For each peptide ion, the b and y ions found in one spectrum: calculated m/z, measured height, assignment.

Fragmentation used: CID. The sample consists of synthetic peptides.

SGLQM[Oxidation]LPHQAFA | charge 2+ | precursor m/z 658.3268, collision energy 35
237.1234	11	y2
258.1448	1	b3
308.1605	2	y3
386.2034	7	b4
436.2191	8	y4
440.7209	6	b8^2
465.7287	2	y8^2
504.7502	23	b9^2
529.7581	6	y9^2
533.2388	27	b5
540.2687	67	b10^2
573.2780	22	y5
586.3000	3	y10^2
613.8030	100	b11^2
614.8108	72	y11^2
646.3229	31	b6
670.3307	96	y6
743.3756	5	b7
783.4148	39	y7
880.4346	14	b8
930.4502	35	y8
1008.4931	11	b9
1058.5088	2	y9
1079.5303	27	b10

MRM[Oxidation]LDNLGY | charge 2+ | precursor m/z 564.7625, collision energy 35
182.0812	21	y1
239.1026	48	y2
288.1489	4	b2
352.1867	9	y3
389.1727	1	b6^2
435.1843	3	b3
445.7148	21	b7^2
466.2296	17	y4
474.2255	58	b8^2
499.2422	2	y8^2
548.2683	17	b4
581.2566	5	y5
663.2953	17	b5
694.3406	2	y6
777.3382	19	b6
841.3760	4	y7
890.4222	100	b7
947.4437	50	b8

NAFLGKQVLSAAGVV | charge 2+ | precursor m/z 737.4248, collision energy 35
333.1557	2	b3
345.2133	2	y4
446.2398	2	b4
486.2979	1	y10^2
503.2824	5	y6
529.8033	2	b10^2
565.3218	5	b11^2
600.8404	24	b12^2
616.3665	2	y7
629.3511	100	b13^2
631.3562	1	b6
644.8848	1	y13^2
678.8853	53	b14^2
858.4832	4	b8
971.5884	15	y10
1028.6099	2	y11
1058.5994	4	b10
1129.6365	6	b11
1141.6940	1	y12
1200.6736	4	b12
1257.6949	2	b13

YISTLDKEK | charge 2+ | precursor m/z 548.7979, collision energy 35
276.1554	3	y2
277.1547	18	b2
364.1867	3	b3
404.2504	13	y3
411.2238	18	b7^2
465.2344	2	b4
467.2662	7	y8^2
475.7451	1	b8^2
519.2773	7	y4
632.3614	8	y5
693.3454	5	b6
733.4091	11	y6
820.4411	100	y7
821.4404	26	b7
933.5251	3	y8
950.4829	5	b8

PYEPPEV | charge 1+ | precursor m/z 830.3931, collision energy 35
344.1816	14	y3
441.2344	100	y4
487.2187	4	b4
570.2770	6	y5
584.2715	1	b5
713.3141	15	b6

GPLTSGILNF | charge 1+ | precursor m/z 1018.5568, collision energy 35
369.2133	4	b4
393.2133	7	y3
456.2453	10	b5
506.2973	6	y4
513.2667	14	b6
563.3188	21	y5
626.3508	59	b7
650.3508	26	y6
739.4349	100	b8
751.3985	42	y7
853.4778	86	b9
864.4825	6	y8
961.5353	9	y9

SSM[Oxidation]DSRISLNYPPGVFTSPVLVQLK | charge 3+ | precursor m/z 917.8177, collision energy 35
388.2554	1	y3
397.1791	2	b7^2
440.6951	2	b8^2
487.3239	2	y4
554.2586	3	b10^2
600.4079	2	y5
615.8765	2	y11^2
635.7902	7	b11^2
644.3872	2	y12^2
680.2668	1	b6
684.3167	7	b12^2
692.9136	2	y13^2
699.4763	2	y6
732.8430	4	b13^2
741.4399	100	y14^2
761.3538	5	b14^2
793.3509	5	b7
796.5291	13	y7
810.8879	33	b15^2
822.9716	15	y15^2
880.3829	9	b8
883.5612	10	y8
884.4222	16	b16^2
934.9460	5	b17^2
936.5351	3	y17^2
978.4620	6	b18^2
980.0511	3	y18^2
984.6088	17	y9
993.4670	8	b9
1026.9884	1	b19^2
1036.5931	4	y19^2
1076.5226	3	b20^2
1107.5099	7	b10
1114.6437	2	y20^2
1131.6772	28	y10
1133.0646	18	b21^2
1158.1597	2	y21^2
1182.5989	5	b22^2
1215.6732	2	y22^2
1230.7456	6	y11
1246.6282	5	b23^2
1270.5732	33	b11
1287.7671	1	y12
1289.1909	2	y23^2
1303.1702	2	b24^2
1384.8198	9	y13
1481.8727	7	y14

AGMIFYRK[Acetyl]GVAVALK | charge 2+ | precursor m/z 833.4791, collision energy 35
260.1969	13	y2
331.2340	33	y3
373.1904	5	b4
414.2711	1	y8^2
430.3024	18	y4
492.3217	4	y9^2
501.3395	28	y5
505.2680	3	b8^2
520.2588	3	b5
533.7787	12	b9^2
573.8533	11	y10^2
583.3130	37	b10^2
600.4079	6	y6
618.8315	97	b11^2
647.3875	21	y11^2
657.4294	16	y7
668.3657	35	b12^2
683.3221	6	b6
703.8843	41	b13^2
760.4263	8	b14^2
769.4498	21	y13^2
797.9605	8	y14^2
827.5349	5	y8
839.4233	9	b7
983.6360	15	y9
1009.5288	25	b8
1066.5503	23	b9
1146.6993	23	y10
1165.6187	67	b10
1236.6558	58	b11
1293.7678	28	y11
1335.7242	100	b12
1406.8518	93	y12
1519.8453	63	b14
1537.8923	11	y13

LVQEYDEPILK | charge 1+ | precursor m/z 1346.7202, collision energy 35
470.2609	100	b4
599.3763	43	y5
633.3243	7	b5
714.4033	21	y6
748.3512	10	b6
877.4666	51	y7
974.4465	7	b8
1006.5092	16	y8
1087.5306	26	b9
1134.5677	10	y9
1200.6146	19	b10
1233.6361	5	y10